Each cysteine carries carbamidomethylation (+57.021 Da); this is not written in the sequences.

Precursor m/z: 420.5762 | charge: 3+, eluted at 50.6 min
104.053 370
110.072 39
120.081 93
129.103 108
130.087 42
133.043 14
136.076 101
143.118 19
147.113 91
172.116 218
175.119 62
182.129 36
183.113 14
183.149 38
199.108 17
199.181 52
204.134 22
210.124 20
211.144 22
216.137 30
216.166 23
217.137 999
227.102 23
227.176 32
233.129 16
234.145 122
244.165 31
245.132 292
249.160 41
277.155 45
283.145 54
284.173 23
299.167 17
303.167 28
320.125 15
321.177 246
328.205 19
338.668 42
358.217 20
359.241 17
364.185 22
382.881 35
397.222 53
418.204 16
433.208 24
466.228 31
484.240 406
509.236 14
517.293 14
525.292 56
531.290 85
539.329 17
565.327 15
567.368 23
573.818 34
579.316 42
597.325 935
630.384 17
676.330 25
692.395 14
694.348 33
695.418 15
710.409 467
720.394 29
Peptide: LPPEQGAGLLHK
Confidence in the match: 90%
Modified residues: none | Elemental formula: C57H94N16O16 | Mass error: +2.7 ppm | Backbone bonds with an ion: 6 of 11 | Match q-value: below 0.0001 | Observed mass: 1258.707 Da | Order not shown by the fragments: P3-Q5, G6-A7, G8-L10
Explained peaks: imm H at 110.07 | y1-H2O at 129.10 | y1-NH3 at 130.09 | y1 at 147.11 | a2 at 183.15 | b2 at 211.14 | y2 at 284.17 | y11^3 at 382.88 | y10^2 at 525.29 | y5 at 567.37 | y11^2 at 573.82 | b7-NH3 at 676.33 | y7 at 695.42
Another precursor seems to contribute: MLIYSSK, 2+, precursor 421.23. Ions: y2 at 234.15 | b2 at 245.13 | y3 at 321.18 | b3 at 358.22 | y4 at 484.24 | y5 at 597.33 | y6 at 710.41

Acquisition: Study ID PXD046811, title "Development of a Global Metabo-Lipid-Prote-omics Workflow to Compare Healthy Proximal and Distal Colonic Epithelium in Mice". Organism of origin: Mus musculus. Recorded for this sample: genotype: wild type; health: healthy. Digest: trypsin. The mass spectrometer used was Q Exactive HF-X, with HCD as the fragmentation method.